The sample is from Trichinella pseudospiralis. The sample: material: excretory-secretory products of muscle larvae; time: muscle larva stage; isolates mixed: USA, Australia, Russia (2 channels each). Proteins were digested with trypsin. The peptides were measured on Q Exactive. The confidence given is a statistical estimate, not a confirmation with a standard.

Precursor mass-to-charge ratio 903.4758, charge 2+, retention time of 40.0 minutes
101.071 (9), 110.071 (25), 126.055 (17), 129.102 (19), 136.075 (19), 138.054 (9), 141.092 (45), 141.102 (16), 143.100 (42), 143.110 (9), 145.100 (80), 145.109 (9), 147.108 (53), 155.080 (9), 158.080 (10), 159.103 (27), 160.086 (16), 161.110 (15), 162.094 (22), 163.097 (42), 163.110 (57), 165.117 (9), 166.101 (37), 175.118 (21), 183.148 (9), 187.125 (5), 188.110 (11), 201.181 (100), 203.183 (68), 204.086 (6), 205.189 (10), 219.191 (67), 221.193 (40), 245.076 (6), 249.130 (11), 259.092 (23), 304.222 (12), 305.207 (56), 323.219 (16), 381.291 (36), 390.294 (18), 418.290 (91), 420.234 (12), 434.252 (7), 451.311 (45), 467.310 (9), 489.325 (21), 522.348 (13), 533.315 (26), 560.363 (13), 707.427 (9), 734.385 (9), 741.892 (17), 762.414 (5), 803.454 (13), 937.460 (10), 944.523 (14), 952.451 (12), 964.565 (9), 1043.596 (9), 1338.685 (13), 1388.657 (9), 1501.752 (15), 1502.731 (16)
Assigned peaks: y1 +K[iTRAQ8plex] 451.311, y2 +A 522.348, y5 +GGA 707.427, y11 1388.657, b1 +[iTRAQ8plex]-I 418.290, b2 +A 489.325, b3 +A 560.363, b5 +NE 803.454, b6 +C[Methylthio] 952.451, a1 390.294, tag ion 305.207
Putative peptide: [iTRAQ8plex]-IAANEC[Methylthio]FGGAAK[iTRAQ8plex] [0.90]
PTMs: an iTRAQ 8-plex tag on the N-terminus, methylthio (MMTS) blocking on C6 and an iTRAQ 8-plex tag on K12
Monoisotopic mass: 1804.9425 Da
Precursor mass error: -3.0 ppm
Explained intensity: 20%
Bond coverage: 8 of 11